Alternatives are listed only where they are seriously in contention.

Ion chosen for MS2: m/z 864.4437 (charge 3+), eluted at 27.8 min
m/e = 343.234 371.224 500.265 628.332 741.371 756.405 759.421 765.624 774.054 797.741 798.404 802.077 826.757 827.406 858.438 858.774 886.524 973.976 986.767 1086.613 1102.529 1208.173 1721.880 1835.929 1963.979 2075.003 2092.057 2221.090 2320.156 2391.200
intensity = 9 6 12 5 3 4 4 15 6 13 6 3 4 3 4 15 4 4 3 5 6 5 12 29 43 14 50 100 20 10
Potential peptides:
#1 LSAVEQQNFDEMIVDLEKQINK | 0.90
Monoisotopic mass: 2590.2949 Da
Precursor mass error: +5.6 ppm
Explained intensity: 84%
Bonds covered: 8 of 21
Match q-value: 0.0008
From protein: Malate dehydrogenase (P43SY_008610, A0AAD5LJL8)
Observed mass: 2590.309 Da
Fragment assignments: 343.234 a4; 371.224 b4; 500.265 b5; 628.332 b6; 774.054 y19^3+; 858.438 parent-18^3+; 858.774 parent-17^3+; 973.976 y16-17^2+; 1086.613 y9; 1102.529 y18-17^2+; 1721.880 y14; 1835.929 y15; 1963.979 y16; 2075.003 y17-17; 2092.057 y17; 2221.090 y18; 2320.156 y19; 2391.200 y20

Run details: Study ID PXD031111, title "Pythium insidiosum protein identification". The analysed material came from Pythium sp. PV So7. The study profiles the secreted/extracellular proteome (secretome) of the human and animal pathogenic oomycete Pythium insidiosum, strain Pi-S, a clinical isolate. Cell-free culture filtrates from cultures grown at ambient (25 °C) and body (37 °C) temperature were analysed in duplicate to find temperature-responsive secreted proteins. Sample conditions: strain: Pi-S; material: cell-free culture filtrate; medium: Sabouraud dextrose broth; time: 7 days; treatment: 37 °C (body temperature). The peptides result from digestion with trypsin. MS used: Bruker Daltonics micrOTOF series.